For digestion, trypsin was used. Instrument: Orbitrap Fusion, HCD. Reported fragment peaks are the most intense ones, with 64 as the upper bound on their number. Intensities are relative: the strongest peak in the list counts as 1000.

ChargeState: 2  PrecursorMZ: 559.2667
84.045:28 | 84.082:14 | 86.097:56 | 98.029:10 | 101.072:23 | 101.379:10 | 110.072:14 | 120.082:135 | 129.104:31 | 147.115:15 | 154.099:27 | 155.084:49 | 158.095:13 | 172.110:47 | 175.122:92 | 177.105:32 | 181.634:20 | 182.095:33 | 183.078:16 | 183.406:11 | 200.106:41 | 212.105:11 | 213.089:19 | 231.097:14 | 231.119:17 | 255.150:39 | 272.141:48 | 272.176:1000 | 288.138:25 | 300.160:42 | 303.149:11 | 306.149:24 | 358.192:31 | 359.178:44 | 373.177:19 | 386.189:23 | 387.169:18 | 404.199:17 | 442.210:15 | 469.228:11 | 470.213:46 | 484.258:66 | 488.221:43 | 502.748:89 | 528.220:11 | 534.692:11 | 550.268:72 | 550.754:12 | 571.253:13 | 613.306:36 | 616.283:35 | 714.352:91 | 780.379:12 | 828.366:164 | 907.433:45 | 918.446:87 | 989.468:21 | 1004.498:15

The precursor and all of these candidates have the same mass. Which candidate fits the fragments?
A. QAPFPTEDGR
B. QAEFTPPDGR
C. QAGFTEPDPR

It's C: QAGFTEPDPR. b and y ions matched: 4 for A, 4 for B and 8 for C.

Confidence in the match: 99%
Peak identities:
84.045  immonium E-H2O
101.072  a(1)
120.082  immonium F
158.095  y(1)-NH3
172.110  a(2)
175.122  y(1)
182.095  b(2)-H2O
183.078  b(2)-NH3
200.106  b(2)
213.089  internal-PD
255.150  y(2)-NH3
272.176  y(2)
288.138  internal-GFT-H2O
306.149  internal-GFT
386.189  b(4)-H2O
387.169  b(4)-NH3
404.199  b(4)
484.258  y(4)
488.221  b(5)-NH3
550.268  prec-H2O²⁺
613.306  y(5)
616.283  b(6)-H2O
714.352  y(6)
828.366  b(8)-H2O
918.446  y(8)